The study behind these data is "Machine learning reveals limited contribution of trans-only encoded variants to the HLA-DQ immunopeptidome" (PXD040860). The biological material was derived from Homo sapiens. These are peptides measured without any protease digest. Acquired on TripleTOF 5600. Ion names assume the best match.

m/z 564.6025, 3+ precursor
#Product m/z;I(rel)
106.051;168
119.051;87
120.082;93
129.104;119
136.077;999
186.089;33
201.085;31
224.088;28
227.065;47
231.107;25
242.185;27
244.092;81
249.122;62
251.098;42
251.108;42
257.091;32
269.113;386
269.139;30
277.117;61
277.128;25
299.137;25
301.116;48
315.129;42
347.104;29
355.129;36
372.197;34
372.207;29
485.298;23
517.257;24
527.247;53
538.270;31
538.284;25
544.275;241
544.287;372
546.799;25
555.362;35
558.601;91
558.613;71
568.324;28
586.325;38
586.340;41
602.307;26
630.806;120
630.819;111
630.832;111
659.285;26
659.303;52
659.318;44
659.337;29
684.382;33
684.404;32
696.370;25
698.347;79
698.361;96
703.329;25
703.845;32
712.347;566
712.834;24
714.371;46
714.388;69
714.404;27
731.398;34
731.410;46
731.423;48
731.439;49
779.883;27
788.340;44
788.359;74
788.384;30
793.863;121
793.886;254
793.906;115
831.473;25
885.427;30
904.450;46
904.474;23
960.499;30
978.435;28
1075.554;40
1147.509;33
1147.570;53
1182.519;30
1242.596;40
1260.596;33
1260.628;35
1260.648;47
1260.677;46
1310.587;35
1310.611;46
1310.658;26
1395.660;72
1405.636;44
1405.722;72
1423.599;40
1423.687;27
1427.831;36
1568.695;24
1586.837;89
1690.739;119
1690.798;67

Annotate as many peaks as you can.
106.051 [y1+], 120.082 [immonium F], 136.077 [immonium Y], 186.089 [NA internal], 201.085 [AE internal], 242.185 [b2+], 244.092 [DQ internal], 249.122 [EF-CO internal], 251.098 [y2-H2O+], 269.113 [y2+], 277.117 [EF internal], 301.116 [DQG internal], 315.129 [NAE internal], 538.270 [b9++], 555.362 [b5+], 558.601 [parent-H2O+++], 602.307 [b10++], 630.819 [b11++], 684.404 [b6+], 703.329 [b12-H2O++], 703.845 [b12-NH3++], 712.347 [b12++], 793.886 [b13++], 831.473 [b7+], 960.499 [b8+], 1075.554 [b9+], 1242.596 [b11-H2O+], 1260.628 [b11+], 1423.687 [b12+]

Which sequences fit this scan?
IKKNAEFEDQGYYS (prob. 99%)

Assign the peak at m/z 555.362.
The signal at m/z 555.362 is annotated b5+: the first 5 residues (IKKNA), charge 1+.

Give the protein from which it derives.
Interleukin-18 receptor 1 (IL18R1, Q13478), residues 171 to 184.

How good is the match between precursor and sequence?
Calculation gives m/z 564.6019, hence an error of +1.1 ppm.